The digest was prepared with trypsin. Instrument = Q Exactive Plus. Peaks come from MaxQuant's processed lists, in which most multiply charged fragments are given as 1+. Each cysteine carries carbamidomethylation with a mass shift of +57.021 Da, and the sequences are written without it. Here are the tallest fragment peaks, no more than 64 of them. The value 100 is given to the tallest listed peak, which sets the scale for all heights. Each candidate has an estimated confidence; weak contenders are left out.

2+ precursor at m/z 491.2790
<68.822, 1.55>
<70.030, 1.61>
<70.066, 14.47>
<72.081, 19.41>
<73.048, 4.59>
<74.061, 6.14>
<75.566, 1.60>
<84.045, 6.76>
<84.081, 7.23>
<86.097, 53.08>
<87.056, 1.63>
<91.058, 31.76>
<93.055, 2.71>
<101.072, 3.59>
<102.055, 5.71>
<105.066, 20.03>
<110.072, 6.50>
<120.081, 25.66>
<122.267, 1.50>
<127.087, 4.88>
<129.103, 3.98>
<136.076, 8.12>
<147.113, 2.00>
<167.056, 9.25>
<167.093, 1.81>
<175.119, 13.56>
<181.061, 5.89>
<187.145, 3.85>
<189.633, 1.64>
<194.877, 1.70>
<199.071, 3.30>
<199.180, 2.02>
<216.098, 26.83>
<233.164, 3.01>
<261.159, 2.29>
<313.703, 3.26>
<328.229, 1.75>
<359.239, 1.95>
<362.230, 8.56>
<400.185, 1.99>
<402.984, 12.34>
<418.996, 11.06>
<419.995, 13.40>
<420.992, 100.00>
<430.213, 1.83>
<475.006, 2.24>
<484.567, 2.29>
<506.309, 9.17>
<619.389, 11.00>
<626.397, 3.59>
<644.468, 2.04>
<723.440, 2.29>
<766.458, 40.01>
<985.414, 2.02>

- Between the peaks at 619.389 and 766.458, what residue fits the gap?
  Gap of 147.069 observed, consistent with residue mass 147.068 for phenylalanine (F).

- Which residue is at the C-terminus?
  R = arginine.

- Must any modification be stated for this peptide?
  No, none.

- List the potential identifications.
  * SQFLFLAR (prob. 99%)

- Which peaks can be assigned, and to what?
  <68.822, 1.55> [unassigned]
<70.030, 1.61> [unassigned]
<70.066, 14.47> [unassigned]
<72.081, 19.41> [unassigned]
<73.048, 4.59> [unassigned]
<74.061, 6.14> [unassigned]
<75.566, 1.60> [unassigned]
<84.045, 6.76> [immonium Q-17]
<84.081, 7.23> [unassigned]
<86.097, 53.08> [immonium L/I]
<87.056, 1.63> [unassigned]
<91.058, 31.76> [unassigned]
<93.055, 2.71> [unassigned]
<101.072, 3.59> [immonium Q]
<102.055, 5.71> [unassigned]
<105.066, 20.03> [unassigned]
<110.072, 6.50> [unassigned]
<120.081, 25.66> [immonium F]
<122.267, 1.50> [unassigned]
<127.087, 4.88> [unassigned]
<129.103, 3.98> [unassigned]
<136.076, 8.12> [unassigned]
<147.113, 2.00> [unassigned]
<167.056, 9.25> [unassigned]
<167.093, 1.81> [unassigned]
<175.119, 13.56> [y1]
<181.061, 5.89> [unassigned]
<187.145, 3.85> [unassigned]
<189.633, 1.64> [unassigned]
<194.877, 1.70> [unassigned]
<199.071, 3.30> [b2-17]
<199.180, 2.02> [unassigned]
<216.098, 26.83> [b2]
<233.164, 3.01> [unassigned]
<261.159, 2.29> [unassigned]
<313.703, 3.26> [unassigned]
<328.229, 1.75> [unassigned]
<359.239, 1.95> [y3]
<362.230, 8.56> [unassigned]
<400.185, 1.99> [unassigned]
<402.984, 12.34> [unassigned]
<418.996, 11.06> [unassigned]
<419.995, 13.40> [unassigned]
<420.992, 100.00> [unassigned]
<430.213, 1.83> [unassigned]
<475.006, 2.24> [unassigned]
<484.567, 2.29> [unassigned]
<506.309, 9.17> [y4]
<619.389, 11.00> [y5]
<626.397, 3.59> [unassigned]
<644.468, 2.04> [unassigned]
<723.440, 2.29> [unassigned]
<766.458, 40.01> [y6]
<985.414, 2.02> [unassigned]

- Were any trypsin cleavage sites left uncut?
  Zero.

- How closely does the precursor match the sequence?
  The mass error is -0.9 ppm, as the calculated m/z is 491.2795.

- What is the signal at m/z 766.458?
  m/z 766.458 = y6; the last 6 residues (FLFLAR), charge 1+.